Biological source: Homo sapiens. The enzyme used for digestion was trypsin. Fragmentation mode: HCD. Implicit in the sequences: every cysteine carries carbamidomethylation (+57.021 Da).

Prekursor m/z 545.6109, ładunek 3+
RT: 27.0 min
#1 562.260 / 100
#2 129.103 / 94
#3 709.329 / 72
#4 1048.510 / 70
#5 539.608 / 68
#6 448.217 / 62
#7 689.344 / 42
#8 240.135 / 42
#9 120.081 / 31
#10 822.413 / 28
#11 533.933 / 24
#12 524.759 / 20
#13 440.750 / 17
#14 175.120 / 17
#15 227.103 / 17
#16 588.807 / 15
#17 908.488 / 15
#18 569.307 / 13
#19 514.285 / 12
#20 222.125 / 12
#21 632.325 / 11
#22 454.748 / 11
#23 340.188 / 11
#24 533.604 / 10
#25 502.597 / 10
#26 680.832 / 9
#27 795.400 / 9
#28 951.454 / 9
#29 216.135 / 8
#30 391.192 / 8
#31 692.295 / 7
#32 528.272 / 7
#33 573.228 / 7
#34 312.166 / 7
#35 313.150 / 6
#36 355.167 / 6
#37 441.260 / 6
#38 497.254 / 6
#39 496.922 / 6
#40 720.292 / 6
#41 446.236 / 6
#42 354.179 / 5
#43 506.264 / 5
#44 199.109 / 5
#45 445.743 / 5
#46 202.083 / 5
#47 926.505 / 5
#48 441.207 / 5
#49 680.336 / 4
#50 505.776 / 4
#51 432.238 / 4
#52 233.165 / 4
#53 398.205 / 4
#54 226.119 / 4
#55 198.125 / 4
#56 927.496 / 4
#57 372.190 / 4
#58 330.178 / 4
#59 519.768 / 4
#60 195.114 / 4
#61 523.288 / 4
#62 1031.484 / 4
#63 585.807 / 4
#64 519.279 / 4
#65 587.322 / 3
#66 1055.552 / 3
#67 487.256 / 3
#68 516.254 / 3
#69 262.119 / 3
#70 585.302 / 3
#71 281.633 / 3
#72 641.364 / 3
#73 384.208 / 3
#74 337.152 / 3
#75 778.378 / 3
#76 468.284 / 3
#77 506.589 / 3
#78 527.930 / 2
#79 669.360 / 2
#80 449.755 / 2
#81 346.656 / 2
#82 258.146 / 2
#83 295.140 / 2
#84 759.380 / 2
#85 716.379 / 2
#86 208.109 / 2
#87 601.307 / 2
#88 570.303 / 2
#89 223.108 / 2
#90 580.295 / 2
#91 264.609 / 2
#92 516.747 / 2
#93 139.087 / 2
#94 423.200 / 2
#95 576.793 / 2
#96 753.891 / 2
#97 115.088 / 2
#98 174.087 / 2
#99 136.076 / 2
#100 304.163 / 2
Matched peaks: 120.081 = Imm-F | 174.087 = int(NS-CO) | 175.120 = y1+ | 198.125 = int(SK-H2O) | 199.109 = int(PE-CO) | 202.083 = int(NS) | 216.135 = int(SK) | 227.103 = int(PE) | 240.135 = b2-H2O+ | 258.146 = b2+ | 262.119 = int(FN) | 281.633 = y5++ | 304.163 = y2+ | 312.166 = int(KNS-H2O) | 330.178 = int(KNS) | 340.188 = int(PEL) | 346.656 = y6-NH3++ | 354.179 = b3-H2O+ | 355.167 = y6++ | 372.190 = b3+ | 391.192 = y3+ | 398.205 = b7-H2O++ | 441.207 = b4-H2O+ | 448.217 = y4+ | 454.748 = b8-H2O++ | 468.284 = int(KPEL) | 487.256 = int(PELF) | 502.597 = y13+++ | 524.759 = y9++ | 539.608 = precursor-H2O+++ | 562.260 = y5+ | 569.307 = b5-H2O+ | 580.295 = y10-NH3++ | 585.302 = b10-H2O++ | 585.807 = b10-H2O++ iso1 | 587.322 = b5+ | 588.807 = y10++ | 632.325 = y11++ | 680.336 = y12-H2O++ | 680.832 = y12-NH3++ | 689.344 = y12++ | 709.329 = y6+ | 795.400 = b7-H2O+ | 822.413 = y7+ | 908.488 = b8-H2O+ | 926.505 = b8+ | 951.454 = y8+ | 1031.484 = y9-NH3+ | 1048.510 = y9+ | 1055.552 = b9-H2O+
Call: EKNSKPELFNGSER
Match confidence: confident
Calculated monoisotopic mass: 1633.8060 Da
Error: +3.0 ppm
Share of listed intensity explained: 71%
Cleavages seen: 13 of 13
From protein: POU domain, class 4, transcription factor 3 (POU4F3, Q15319)
Protein positions: 261-274
Taxon: Homo sapiens
Observed mass: 1633.811 Da
Stretches of unproven order: none